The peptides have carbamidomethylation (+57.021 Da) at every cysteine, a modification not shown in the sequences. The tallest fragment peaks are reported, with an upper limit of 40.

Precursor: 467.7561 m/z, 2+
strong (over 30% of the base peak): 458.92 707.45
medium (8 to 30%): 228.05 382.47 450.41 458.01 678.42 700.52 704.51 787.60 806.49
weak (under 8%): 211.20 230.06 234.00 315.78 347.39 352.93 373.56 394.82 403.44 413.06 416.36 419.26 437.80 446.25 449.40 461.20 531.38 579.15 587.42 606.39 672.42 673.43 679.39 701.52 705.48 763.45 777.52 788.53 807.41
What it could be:
* VKTSPQM[Oxidation]K (0.90)
Chemical formula: C39H71N11O13S | Precursor error: +2.5 ppm | Explained intensity: 40% | Backbone bonds with an ion: 3 of 7 | Residues whose order the peaks leave open: V1-K2, P5-K8
Peak annotations:
- 211.20: b2-NH3
- 228.05: b2
- 416.36: b4
- 458.92: precursor-H2O²⁺
- 606.39: y5
- 707.45: y6

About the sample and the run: Taxon: Mus musculus. Sample conditions: strain: 4T1; material: extracellular vesicles; treatment: paclitaxel; time: 72 h; medium: EV-depleted medium with 5% FBS. For these measurements the instrument was LTQ Orbitrap Elite. The fragment scans are low resolution (about ±0.5 m/z).